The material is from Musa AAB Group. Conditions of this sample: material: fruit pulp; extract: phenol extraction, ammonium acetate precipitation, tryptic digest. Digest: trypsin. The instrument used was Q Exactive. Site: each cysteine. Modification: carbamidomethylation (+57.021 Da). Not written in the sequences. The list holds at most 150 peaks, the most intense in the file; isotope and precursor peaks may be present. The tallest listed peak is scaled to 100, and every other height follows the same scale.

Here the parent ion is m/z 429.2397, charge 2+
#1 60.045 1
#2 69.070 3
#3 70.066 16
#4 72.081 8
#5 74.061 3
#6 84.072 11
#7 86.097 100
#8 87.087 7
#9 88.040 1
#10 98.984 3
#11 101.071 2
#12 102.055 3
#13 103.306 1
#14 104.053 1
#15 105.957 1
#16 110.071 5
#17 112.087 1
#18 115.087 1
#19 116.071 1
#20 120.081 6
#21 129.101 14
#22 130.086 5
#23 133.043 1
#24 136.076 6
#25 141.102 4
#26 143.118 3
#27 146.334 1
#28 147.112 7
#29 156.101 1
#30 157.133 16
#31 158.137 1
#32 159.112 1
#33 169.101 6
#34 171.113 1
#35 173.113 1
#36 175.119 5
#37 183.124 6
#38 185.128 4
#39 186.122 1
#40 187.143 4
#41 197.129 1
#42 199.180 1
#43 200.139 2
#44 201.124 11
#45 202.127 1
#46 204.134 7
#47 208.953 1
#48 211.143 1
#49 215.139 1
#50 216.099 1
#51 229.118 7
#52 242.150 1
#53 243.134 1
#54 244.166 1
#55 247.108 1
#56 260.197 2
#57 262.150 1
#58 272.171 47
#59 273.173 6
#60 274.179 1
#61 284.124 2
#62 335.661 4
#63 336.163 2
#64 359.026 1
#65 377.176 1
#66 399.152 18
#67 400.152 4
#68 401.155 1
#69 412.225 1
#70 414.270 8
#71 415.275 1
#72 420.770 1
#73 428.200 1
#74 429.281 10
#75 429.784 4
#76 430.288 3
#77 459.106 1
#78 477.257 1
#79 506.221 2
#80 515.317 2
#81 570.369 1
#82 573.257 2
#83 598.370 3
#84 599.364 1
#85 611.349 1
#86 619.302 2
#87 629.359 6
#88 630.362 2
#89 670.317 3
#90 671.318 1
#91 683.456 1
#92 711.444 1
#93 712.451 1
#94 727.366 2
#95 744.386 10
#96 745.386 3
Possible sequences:
1. IDNTPIGK, almost certain
Mods: none | Precursor mass error: -0.7 ppm | Share of listed intensity explained: 47% | Measured neutral mass: 856.465 Da | Residues whose order the peaks leave open: P5-I6
Interpreted peaks:
147.112 → y1 +K
204.134 → y2 +G
414.270 → y4 +PI
515.317 → y5 +T
629.359 → y6 +N
744.386 → y7 +D
229.118 → b2 +ID
129.101 → y1-H2O
130.086 → y1-NH3
186.122 → y2-H2O
611.349 → y6-H2O
727.366 → y7-NH3
201.124 → a2
143.118 → internal IG-CO
171.113 → internal IG
211.143 → internal PI
216.099 → internal NT
70.066 → immonium P
74.061 → immonium T
86.097 → immonium L/I
88.040 → immonium D
202.127 → a2 iso1
415.275 → y4 iso1
630.362 → y6 iso1
745.386 → y7 iso1